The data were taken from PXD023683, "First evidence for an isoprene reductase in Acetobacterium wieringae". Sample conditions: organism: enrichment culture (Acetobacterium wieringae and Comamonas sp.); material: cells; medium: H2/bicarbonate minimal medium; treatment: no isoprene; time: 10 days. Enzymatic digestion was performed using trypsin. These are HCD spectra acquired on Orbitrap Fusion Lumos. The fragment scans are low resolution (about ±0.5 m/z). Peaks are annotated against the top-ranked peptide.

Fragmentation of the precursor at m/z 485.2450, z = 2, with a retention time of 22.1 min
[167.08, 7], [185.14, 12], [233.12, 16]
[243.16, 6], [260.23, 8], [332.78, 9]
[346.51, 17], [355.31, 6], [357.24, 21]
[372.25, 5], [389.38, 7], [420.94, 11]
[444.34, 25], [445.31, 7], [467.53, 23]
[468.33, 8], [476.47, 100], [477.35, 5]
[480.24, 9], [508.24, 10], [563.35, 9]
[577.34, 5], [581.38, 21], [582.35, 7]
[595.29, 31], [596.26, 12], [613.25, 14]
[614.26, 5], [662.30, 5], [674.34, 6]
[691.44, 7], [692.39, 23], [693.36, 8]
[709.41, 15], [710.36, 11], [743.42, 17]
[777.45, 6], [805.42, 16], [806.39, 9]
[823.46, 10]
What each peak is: a2 233.12, y2 260.23, y6++ 355.31, y3 357.24, b3-NH3 372.25, y7++ 420.94, y4 444.34, y4 M+1 445.31, prec-H2O++ 476.47, b4-H2O 508.24, y5-H2O 563.35, y5 581.38, y5 M+1 582.35, b5-H2O 595.29, b5 613.25, b5 M+1 614.26, y6-H2O 691.44, y6-NH3 or b6-H2O 692.39, y6 709.41, b6 710.36, b7-H2O 805.42, b7 823.46
Suggested sequence: EMQHSPIK
Confidence: almost certain
Not ruled out: none
Modified residues: none
Theoretical neutral mass: 968.4750 Da
Error: +0.5 ppm
Bond coverage: 7 of 7
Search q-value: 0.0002
Observed mass: 968.475 Da
Residues whose order the peaks leave open: none